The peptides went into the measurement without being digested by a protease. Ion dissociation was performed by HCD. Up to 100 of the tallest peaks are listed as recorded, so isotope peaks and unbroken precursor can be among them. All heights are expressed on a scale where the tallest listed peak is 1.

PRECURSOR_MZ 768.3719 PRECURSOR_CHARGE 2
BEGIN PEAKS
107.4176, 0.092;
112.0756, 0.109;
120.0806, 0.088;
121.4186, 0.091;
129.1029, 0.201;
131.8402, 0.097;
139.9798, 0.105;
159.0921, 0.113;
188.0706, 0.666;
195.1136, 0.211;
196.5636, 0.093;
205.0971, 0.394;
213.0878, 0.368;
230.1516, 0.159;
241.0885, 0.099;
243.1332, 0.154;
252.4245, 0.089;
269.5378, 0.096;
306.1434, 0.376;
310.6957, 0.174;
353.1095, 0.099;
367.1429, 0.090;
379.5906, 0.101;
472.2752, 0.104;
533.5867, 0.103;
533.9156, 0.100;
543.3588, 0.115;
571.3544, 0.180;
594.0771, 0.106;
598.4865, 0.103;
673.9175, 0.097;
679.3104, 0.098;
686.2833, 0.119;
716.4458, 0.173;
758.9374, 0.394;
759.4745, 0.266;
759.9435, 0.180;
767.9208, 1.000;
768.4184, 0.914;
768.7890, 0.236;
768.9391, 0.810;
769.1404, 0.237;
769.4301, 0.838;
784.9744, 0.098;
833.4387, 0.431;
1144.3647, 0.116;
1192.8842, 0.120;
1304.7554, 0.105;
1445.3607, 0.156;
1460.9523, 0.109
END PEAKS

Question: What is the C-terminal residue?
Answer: W, that is, tryptophan.

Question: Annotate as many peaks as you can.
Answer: 205.0971 is y1, 306.1434 is y2, 230.1516 is b2, 472.2752 is b4, 571.3544 is b5, 833.4387 is b7, 686.2833 is y6-NH3, 120.0806 is Imm-F, 159.0921 is Imm-W

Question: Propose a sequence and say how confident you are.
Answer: KTIEVFDPDANTW (very high, 99%)

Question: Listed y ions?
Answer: y1 and y2.

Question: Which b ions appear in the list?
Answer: b2, b4, b5 and b7.

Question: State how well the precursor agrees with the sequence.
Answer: The deviation from the calculated m/z of 768.3725 is -0.7 ppm.

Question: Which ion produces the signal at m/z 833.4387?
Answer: The ion b7 accounts for m/z 833.4387: the first 7 residues (KTIEVFD), charge 1+.